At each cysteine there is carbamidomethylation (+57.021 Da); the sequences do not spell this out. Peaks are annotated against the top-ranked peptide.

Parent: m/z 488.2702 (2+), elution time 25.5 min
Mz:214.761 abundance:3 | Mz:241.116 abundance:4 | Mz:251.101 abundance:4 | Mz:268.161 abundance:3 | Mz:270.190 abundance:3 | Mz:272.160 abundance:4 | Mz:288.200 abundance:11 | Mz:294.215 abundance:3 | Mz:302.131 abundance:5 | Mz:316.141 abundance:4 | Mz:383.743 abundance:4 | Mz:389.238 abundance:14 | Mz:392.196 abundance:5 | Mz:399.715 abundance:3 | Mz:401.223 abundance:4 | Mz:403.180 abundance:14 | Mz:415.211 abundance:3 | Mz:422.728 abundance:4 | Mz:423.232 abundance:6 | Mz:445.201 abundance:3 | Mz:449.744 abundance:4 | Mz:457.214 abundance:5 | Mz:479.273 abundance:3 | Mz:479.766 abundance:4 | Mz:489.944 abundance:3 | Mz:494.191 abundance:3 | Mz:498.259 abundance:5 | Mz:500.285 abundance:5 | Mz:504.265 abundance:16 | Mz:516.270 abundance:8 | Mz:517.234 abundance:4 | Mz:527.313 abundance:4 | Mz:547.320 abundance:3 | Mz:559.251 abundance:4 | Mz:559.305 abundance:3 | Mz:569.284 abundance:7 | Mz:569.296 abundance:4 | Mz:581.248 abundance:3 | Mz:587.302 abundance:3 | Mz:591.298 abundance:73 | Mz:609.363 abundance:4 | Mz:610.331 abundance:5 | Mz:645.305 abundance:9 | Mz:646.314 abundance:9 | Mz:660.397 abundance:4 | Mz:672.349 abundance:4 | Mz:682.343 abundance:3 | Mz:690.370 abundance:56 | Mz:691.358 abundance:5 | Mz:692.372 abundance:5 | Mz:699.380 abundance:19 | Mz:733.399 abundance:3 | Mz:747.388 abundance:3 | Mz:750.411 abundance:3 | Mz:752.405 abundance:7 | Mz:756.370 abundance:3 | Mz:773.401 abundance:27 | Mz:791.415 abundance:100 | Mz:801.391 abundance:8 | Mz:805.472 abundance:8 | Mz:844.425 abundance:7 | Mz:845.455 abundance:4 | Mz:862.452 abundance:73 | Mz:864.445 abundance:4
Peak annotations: 389.238: y3 | 504.265: y4 | 591.298: y5 | 690.370: y6 | 791.415: y7 | 862.452: y8 | 587.302: b6 | 672.349: y6-H2O | 773.401: y7-H2O | 422.728: y8-H2O++ | 569.296: b6-H2O | 559.305: a6 | 272.160: internal ATV | 403.180: internal TVSD
Peptide call: IATVSDLEK (0.99)
Chemical formula: C42H74N10O16
Calculated mass: 974.5284 Da
Intensity explained: 62%
Bond coverage: 6 of 8
Observed mass: 974.526 Da

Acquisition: The biological material was derived from Caulobacter vibrioides NA1000. Sample details: strain: NA1000; material: whole cells. The peptides result from digestion with trypsin. Acquisition instrument: timsTOF Pro.